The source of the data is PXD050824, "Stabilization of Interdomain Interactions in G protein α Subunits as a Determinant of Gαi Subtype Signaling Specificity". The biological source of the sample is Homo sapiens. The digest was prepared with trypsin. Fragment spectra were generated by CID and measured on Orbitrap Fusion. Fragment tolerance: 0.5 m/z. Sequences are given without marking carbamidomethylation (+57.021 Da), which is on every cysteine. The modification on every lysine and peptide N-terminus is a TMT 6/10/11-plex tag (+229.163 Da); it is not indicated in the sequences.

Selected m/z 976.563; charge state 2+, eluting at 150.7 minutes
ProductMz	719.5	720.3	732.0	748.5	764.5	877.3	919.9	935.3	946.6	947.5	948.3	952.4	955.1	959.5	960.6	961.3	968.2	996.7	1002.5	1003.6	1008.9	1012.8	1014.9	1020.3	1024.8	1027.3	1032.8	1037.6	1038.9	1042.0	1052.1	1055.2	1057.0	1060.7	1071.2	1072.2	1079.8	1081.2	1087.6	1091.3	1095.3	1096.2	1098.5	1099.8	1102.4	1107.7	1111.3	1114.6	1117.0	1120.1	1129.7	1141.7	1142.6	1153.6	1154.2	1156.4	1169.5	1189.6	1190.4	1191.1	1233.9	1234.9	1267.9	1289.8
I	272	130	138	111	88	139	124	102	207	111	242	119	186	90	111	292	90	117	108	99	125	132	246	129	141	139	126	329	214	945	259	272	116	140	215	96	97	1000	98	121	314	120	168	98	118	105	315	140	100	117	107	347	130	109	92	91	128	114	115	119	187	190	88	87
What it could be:
1. NLFDNLIEFLQK	good
Modifications: only the fixed ones | Intensity explained: 9% | From protein: Origin recognition complex subunit 3 (ORC3, Q9UBD5) | Location: 68-79 | Taxon: Homo sapiens | Order not fixed by the main ion series: N1-D4, N5-L6, I7-E8, F9-K12
Peaks accounted for:
b4: 719.5
b4 13C: 720.3
y4: 764.5
b6: 946.6
b6 13C: 947.5
y8: 1233.9